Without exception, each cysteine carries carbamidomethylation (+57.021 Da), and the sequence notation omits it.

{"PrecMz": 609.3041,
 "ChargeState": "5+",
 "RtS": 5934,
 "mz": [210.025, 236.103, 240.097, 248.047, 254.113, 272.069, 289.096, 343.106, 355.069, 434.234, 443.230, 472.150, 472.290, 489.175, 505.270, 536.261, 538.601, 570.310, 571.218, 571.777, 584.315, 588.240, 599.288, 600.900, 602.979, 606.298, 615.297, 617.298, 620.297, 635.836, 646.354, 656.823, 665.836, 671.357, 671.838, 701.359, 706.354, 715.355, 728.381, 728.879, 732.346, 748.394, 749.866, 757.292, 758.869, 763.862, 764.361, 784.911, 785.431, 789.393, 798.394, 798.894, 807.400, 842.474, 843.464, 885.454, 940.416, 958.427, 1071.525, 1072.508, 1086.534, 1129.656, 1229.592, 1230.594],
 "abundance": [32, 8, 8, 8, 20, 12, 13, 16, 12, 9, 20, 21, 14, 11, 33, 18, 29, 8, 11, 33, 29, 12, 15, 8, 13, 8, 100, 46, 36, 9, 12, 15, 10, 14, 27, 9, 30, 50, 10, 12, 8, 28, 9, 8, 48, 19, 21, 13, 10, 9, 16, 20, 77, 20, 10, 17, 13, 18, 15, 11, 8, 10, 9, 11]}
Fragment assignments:
272.069: b2-NH3+
289.096: b2+
343.106: b3-NH3+
434.234: y4+
443.230: y8++
472.150: b4-NH3+
472.290: KFPV internal
489.175: b4+
505.270: y5+
536.261: y10++
538.601: y16+++
571.218: b5-NH3+
571.777: y11++
588.240: b5+
606.298: y12-H2O++
615.297: y12++
617.298: b11++
620.297: y6+
656.823: b12-H2O++
671.838: y13++
706.354: b13-H2O++
715.355: b13++
748.394: y7+
749.866: y15-H2O++
757.292: b7-NH3+
758.869: y15++
798.394: b15-H2O++
798.894: b15-NH3++
807.400: b15++
885.454: y8+
940.416: b9-H2O+
958.427: b9+
1071.525: y10+
1086.534: b10+
1229.592: y12+
1230.594: y12+ 13C
Peptide call: QCAEVGEALKFPVPSSLSAGEHKDATASR, probability 99%
Modifications: only the fixed ones; Mass error: -1.2 ppm; Matched intensity: 70%; Order not fixed by the main ion series: Q1-C2, A3-E4, G6-L9, P12-V13, G20-E21, T26-R29

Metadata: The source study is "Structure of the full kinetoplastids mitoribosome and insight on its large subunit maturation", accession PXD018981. Species listed for the study: Leishmania tarentolae and Trypanosoma cruzi cruzi. Protease: trypsin. Acquisition was done on Q Exactive.